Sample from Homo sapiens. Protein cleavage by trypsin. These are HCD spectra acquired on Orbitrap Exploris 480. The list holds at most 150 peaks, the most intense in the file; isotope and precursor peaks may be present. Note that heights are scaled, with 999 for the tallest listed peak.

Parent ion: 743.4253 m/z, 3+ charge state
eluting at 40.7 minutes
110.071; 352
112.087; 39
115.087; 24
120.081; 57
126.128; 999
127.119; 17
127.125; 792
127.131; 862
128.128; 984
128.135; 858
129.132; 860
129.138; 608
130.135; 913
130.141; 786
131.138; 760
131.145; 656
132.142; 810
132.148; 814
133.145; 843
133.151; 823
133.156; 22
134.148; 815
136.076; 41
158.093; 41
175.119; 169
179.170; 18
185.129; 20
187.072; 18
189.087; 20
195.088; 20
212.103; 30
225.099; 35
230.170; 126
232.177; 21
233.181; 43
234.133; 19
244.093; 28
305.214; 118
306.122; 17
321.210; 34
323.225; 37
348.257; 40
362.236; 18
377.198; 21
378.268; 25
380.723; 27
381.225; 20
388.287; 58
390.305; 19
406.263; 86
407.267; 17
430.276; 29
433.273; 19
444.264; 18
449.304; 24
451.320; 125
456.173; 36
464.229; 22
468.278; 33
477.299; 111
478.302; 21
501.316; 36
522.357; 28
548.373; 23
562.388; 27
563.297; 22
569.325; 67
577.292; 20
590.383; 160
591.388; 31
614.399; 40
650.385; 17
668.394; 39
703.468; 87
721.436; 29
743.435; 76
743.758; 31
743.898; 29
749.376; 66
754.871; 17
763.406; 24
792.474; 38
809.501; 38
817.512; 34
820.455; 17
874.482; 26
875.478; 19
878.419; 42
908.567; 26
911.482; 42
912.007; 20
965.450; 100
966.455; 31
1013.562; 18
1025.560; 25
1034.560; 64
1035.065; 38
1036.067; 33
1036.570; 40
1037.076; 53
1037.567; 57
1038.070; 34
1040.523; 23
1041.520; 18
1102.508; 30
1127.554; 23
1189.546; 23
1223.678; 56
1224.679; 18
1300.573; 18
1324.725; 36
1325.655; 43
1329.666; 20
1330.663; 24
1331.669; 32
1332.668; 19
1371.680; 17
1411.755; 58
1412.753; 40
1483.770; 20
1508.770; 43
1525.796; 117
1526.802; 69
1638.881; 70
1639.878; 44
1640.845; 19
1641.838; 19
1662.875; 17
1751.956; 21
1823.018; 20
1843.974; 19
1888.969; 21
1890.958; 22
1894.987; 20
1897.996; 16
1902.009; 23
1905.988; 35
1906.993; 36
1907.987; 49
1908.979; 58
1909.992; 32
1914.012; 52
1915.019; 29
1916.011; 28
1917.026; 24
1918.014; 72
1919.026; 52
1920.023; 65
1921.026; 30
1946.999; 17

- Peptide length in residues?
  15 residues long.

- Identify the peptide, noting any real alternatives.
  [+304.2071]-TALINSTGEEVAMRK[+304.2071]
Chance of being right: 99%
Alternative assignments: none in contention

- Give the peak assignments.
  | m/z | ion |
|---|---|
| 112.087 | Imm-R-NH3 |
| 126.128 | reporter ion |
| 127.119 | reporter ion |
| 127.125 | reporter ion |
| 127.131 | reporter ion |
| 128.128 | reporter ion |
| 128.135 | reporter ion |
| 129.132 | reporter ion |
| 129.138 | reporter ion |
| 130.135 | reporter ion |
| 130.141 | reporter ion |
| 131.138 | reporter ion |
| 131.145 | reporter ion |
| 132.142 | reporter ion |
| 132.148 | reporter ion |
| 133.145 | reporter ion |
| 133.151 | reporter ion |
| 133.156 | reporter ion |
| 134.148 | reporter ion |
| 305.214 | intact tag |
| 378.268 | a1 |
| 406.263 | b1 |
| 407.267 | b1+i |
| 449.304 | a2 |
| 451.320 | y1 |
| 477.299 | b2 |
| 478.302 | b2+i |
| 562.388 | a3 |
| 590.383 | b3 |
| 591.388 | b3+i |
| 703.468 | b4 |
| 721.436 | y3-NH3 |
| 763.406 | y11(2+) |
| 792.474 | y4-NH3 |
| 809.501 | y4 |
| 817.512 | b5 |
| 908.567 | y5 |
| 912.007 | y14(2+) |
| 1223.678 | y8 |
| 1224.679 | y8+i |
| 1324.725 | y9 |
| 1411.755 | y10 |
| 1412.753 | y10+i |
| 1508.770 | y11-NH3 |
| 1525.796 | y11 |
| 1526.802 | y11+i |
| 1638.881 | y12 |
| 1639.878 | y12+i |
| 1751.956 | y13 |
| 1823.018 | y14 |

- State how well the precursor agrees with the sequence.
  Since the calculated m/z is 743.4237, the error works out to +2.2 ppm.

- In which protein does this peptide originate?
  Prelamin-A/C (LMNA, P02545), residues 528 to 542.

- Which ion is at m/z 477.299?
  The peak at m/z 477.299 is the ion b2, which here means the first 2 residues (TA), charge 1+.

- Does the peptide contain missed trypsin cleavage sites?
  1 in total, after R14.